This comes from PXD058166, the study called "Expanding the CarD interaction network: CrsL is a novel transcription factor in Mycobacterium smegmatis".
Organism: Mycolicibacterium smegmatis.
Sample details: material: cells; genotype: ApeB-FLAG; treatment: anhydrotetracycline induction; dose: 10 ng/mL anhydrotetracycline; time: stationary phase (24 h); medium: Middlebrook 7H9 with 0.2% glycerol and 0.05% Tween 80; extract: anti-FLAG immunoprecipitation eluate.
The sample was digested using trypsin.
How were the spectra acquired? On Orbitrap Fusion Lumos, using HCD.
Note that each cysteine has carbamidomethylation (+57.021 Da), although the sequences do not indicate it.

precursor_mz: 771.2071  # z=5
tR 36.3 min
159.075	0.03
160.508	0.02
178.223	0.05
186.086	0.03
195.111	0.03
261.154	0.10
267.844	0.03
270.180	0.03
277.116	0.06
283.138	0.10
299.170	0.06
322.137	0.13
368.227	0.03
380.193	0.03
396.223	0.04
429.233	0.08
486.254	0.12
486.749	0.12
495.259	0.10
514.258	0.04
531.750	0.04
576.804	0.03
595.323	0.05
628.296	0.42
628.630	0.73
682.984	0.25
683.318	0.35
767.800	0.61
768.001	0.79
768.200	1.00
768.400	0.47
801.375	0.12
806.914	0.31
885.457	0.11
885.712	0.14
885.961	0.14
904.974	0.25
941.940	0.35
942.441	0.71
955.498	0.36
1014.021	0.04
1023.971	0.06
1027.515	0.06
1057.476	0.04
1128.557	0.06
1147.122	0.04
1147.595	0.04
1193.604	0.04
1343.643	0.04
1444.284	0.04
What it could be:
1. QGKPVEHVNPPQTFKIENPVAVVNTTSHSEAANALK (tentative, 60%)
Labelled peaks: b2 (186.09) | internal-VAV (270.18) | internal-NAL (299.17) | b7-NH3++ (380.19) | b8-H2O++ (429.23) | b9-H2O++ (486.25) | b9-NH3++ (486.75) | b9++ (495.26) | y10++ (514.26) | precursor-NH3^5 (767.80) | precursor-NH3^5 isotope (768.00) | precursor-NH3^5 2nd isotope (768.20) | precursor-NH3^5 3rd isotope (768.40) | y16++ (806.91) | y18++ (904.97) | b18-NH3++ (1014.02) | y10 (1027.52) | y11 (1128.56) | b21-NH3++ (1147.60) | y13 (1343.64)